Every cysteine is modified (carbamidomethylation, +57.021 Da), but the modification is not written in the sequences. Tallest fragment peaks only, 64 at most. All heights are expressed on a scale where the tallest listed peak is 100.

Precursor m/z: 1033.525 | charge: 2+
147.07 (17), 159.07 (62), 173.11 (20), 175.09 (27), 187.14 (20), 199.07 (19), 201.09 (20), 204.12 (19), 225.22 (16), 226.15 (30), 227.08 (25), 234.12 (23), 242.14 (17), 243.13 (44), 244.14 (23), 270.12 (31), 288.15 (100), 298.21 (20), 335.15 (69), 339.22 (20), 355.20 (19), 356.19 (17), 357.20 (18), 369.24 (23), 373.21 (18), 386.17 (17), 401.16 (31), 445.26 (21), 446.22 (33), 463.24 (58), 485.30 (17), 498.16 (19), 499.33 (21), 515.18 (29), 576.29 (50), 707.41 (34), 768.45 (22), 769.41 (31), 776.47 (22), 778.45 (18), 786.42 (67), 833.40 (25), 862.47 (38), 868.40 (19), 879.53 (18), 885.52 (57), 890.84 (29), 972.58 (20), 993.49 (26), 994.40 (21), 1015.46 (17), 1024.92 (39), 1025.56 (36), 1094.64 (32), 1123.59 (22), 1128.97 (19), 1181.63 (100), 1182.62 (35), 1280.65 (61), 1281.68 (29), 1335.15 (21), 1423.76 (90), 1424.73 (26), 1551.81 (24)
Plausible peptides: {"SAELNKE(+14.02)VSTNTAMIQTSK": "85%", "other": "15%"}
Modified residues: methylation on E7
Theoretical neutral mass: 2065.0361 Da
Bond coverage: 17 of 18
From protein: Keratin, type I cytoskeletal 13 (KRT13, P13646)
Observed mass: 2065.035 Da
Order taken from the database: S1-A2
Peaks accounted for:
147.07 17 y1
159.07 62 b2
173.11 20 none
175.09 27 none
187.14 20 none
199.07 19 none
201.09 20 none
204.12 19 none
225.22 16 none
226.15 30 none
227.08 25 none
234.12 23 y2
242.14 17 none
243.13 44 none
244.14 23 none
270.12 31 b3-H2O
288.15 100 b3
298.21 20 none
335.15 69 y3
339.22 20 none
355.20 19 none
356.19 17 none
357.20 18 none
369.24 23 none
373.21 18 a4
386.17 17 none
401.16 31 b4
445.26 21 y4-H2O
446.22 33 y4-NH3
463.24 58 y4
485.30 17 none
498.16 19 b5-NH3
499.33 21 none
515.18 29 b5
576.29 50 y5
707.41 34 y6
768.45 22 b7-H2O
769.41 31 b7-NH3
776.47 22 y14²⁺
778.45 18 y7
786.42 67 b7
833.40 25 y15²⁺
862.47 38 y8-NH3
868.40 19 b8-NH3
879.53 18 y8
885.52 57 b8
890.84 29 none
972.58 20 b9
993.49 26 y9
994.40 21 y9 M+1
1015.46 17 none
1024.92 39 precursor-H2O²⁺
1025.56 36 none
1094.64 32 y10
1123.59 22 none
1128.97 19 none
1181.63 100 y11
1182.62 35 y11 M+1
1280.65 61 y12
1281.68 29 y12 M+1
1335.15 21 none
1423.76 90 y13
1424.73 26 y13 M+1
1551.81 24 y14

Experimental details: The sample comes from Homo sapiens. The sample: material: cervical cytology cells (ThinPrep liquid-based sample); method: Orbitrap Fusion Lumos, DDA. Protease for the digest: trypsin. Expect fragment mass errors of up to 0.5 m/z.